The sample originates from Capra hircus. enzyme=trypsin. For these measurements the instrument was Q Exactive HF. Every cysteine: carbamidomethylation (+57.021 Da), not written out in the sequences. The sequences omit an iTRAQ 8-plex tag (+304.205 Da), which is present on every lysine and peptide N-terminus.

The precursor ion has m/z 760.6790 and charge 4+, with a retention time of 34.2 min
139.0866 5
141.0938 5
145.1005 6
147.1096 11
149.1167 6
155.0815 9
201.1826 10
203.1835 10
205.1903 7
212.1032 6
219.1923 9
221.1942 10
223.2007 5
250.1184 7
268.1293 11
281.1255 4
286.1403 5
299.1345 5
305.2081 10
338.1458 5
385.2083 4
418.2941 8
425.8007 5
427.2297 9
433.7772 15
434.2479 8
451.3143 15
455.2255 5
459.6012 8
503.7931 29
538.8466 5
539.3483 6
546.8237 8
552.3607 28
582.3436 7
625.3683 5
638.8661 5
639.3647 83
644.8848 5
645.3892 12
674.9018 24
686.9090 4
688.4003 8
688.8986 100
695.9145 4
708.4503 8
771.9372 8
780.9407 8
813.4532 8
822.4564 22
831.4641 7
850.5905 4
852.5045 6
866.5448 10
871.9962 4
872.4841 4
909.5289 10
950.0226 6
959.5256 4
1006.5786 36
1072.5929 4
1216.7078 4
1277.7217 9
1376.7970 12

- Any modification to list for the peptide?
  Nope.

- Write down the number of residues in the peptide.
  It contains 22 residues.

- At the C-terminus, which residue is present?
  Residue: lysine (K).

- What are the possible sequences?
  EKPEANVPSTVSSVPGGSGVTK, very strong

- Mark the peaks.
  y1 +K at 451.3143; y2 +T at 552.3607; y4 +GV at 708.4503; y6 +GS at 852.5045; y7 +G at 909.5289; y8 +P at 1006.5786; y8 2+ at 503.7931; b1 +E at 434.2479; b2 +K at 866.5448; b2 2+ at 433.7772; b4 2+ +PE at 546.8237; b5 2+ +A at 582.3436; b6 +N at 1277.7217; b6 2+ at 639.3647; b7 +V at 1376.7970; b7 2+ at 688.8986; b9 2+ +PS at 780.9407; b10 2+ +T at 831.4641; b9-H2O 2+ at 771.9372; b10-H2O 2+ at 822.4564; b11-H2O 2+ at 871.9962; b11-NH3 2+ at 872.4841; b13-NH3 2+ at 959.5256; internal PG at 155.0815; internal PGG at 212.1032; internal PST-H2O at 268.1293; internal PST at 286.1403; internal PGGS at 299.1345; internal VPST at 385.2083; tag ion at 305.2081